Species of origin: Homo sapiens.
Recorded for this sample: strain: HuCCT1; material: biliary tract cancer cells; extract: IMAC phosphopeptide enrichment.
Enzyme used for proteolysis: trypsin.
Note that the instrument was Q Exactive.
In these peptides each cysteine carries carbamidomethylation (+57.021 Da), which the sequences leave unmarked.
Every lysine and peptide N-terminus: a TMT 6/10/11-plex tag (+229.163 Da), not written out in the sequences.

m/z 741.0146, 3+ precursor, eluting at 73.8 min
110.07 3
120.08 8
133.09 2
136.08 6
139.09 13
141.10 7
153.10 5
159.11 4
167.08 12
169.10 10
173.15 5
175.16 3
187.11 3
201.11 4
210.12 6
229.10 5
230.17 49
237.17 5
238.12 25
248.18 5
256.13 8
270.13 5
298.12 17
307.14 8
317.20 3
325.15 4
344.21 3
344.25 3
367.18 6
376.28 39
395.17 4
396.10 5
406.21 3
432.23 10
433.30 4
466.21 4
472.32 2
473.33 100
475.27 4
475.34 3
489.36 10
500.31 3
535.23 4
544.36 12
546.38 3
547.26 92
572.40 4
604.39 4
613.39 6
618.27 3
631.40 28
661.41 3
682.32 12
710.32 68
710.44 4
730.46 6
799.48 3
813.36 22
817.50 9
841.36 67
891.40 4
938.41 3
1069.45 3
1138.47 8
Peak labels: y1 (376.28), y2 (473.33), y2^2+ (237.17), y3 (544.36), y4 (631.40), y5 (730.46), y6 (817.50), b1 (317.20), b2 (432.23), b3 (547.26), b4 (710.32), b5 (841.36), b6 (938.41), b7 (1069.45), y4-18 (613.39), y6-18 (799.48), y11-17^2+ (682.32), b8-98 (1138.47), a5 (813.36), PA-28 internal (141.10), SV-28 internal (159.11), PA internal (169.10), SV internal (187.11), MP-28 internal (201.11), MP internal (229.10), PAS-18 internal (238.12), PAS internal (256.13), PMS[+79.9663] internal (396.10), Imm-Y (136.08), intact tag (230.17)
Shortlist:
- SDDYMPMS[+79.9663]PASVSAPK, probability 0.99
PTMs: phosphorylation on S8; Formula: C87[13C]8H152N19[15N]2O33PS2; Species: Homo sapiens; Observed mass: 2220.022 Da; Stretches of unproven order: S8-A10